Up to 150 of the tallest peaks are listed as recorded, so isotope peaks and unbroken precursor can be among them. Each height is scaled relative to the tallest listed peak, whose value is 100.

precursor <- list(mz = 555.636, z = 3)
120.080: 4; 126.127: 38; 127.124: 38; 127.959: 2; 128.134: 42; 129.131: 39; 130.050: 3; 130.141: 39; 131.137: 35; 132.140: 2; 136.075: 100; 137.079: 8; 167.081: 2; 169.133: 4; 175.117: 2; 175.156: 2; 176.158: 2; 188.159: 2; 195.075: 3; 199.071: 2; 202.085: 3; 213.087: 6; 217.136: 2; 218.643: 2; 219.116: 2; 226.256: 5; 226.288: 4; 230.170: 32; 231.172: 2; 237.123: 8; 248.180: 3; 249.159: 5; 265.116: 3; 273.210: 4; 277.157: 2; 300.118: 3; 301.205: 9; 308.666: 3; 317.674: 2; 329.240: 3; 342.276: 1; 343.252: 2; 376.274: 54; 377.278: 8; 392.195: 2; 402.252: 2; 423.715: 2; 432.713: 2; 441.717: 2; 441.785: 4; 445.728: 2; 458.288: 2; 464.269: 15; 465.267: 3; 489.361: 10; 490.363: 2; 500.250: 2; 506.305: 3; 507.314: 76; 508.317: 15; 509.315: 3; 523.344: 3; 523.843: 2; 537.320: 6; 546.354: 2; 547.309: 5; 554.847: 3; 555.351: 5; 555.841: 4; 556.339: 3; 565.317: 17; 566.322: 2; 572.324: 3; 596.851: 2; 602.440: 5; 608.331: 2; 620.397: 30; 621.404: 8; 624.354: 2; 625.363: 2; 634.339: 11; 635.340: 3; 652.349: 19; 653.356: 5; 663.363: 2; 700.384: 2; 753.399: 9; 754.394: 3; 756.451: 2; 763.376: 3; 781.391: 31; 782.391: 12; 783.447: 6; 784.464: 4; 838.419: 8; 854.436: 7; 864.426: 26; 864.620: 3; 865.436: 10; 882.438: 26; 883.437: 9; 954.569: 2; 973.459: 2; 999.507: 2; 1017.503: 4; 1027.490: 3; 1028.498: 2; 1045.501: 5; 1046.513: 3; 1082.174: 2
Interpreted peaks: y1 +K[TMT6plex] 376.274 | y2 +M 507.314 | y3 +L 620.397 | b1 +[TMT6plex]-A 301.205 | b2 +Y 464.269 | b3 +T 565.317 | b4 +S 652.349 | b5 +E 781.391 | b6 +T 882.438 | b7 +Y 1045.501 | b3-H2O 547.309 | b4-H2O 634.339 | b5-H2O 763.376 | b6-H2O 864.426 | b7-H2O 1027.490 | a1 273.210 | a3 537.320 | a4 624.354 | a5 753.399 | a7 1017.503 | internal-YT-CO 237.123 | internal-YT 265.116 | Imm-Y 136.075 | whole tag 230.170 | tag reporter 126.127 | tag reporter 127.124 | tag reporter 128.134 | tag reporter 129.131 | tag reporter 130.141 | tag reporter 131.137 | tag reporter isotope 132.140 | Imm-Y isotope 137.079 | whole tag isotope 231.172 | y1 isotope 377.278 | y2 isotope 508.317 | b3 isotope 566.322 | y3 isotope 621.404 | b4-H2O isotope 635.340 | b4 isotope 653.356 | b5 isotope 782.391 | b6-H2O isotope 865.436 | b6 isotope 883.437 | b7-H2O isotope 1028.498 | b7 isotope 1046.513
Likeliest peptide: [TMT6plex]-AYTSETYLMK[TMT6plex] 0.99
PTMs: a TMT 6/10/11-plex tag on the N-terminus and a TMT 6/10/11-plex tag on K10; Elemental formula: C70[13C]8H123N13[15N]2O22S; Monoisotopic mass: 1663.8897 Da; Cleavages seen: 9 of 9; Order taken from the database: none

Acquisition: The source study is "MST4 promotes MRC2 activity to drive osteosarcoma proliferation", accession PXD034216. Species of origin: Homo sapiens. The study examines how the kinase MST4 drives osteosarcoma cell proliferation. SaOS-2 osteosarcoma cells overexpressing MST4 were compared with empty-vector control cells (three dish replicates each) by TMT-labelled quantitative proteomics, with follow-up PRM validation and siRNA knockdown of candidate proteins. Sample conditions: strain: SaOS-2; material: osteosarcoma cells; tmt mix: MST4 overexpression and empty vector control, three replicates each. Protease for the digest: trypsin. Instrument = Orbitrap Fusion; fragmentation = HCD.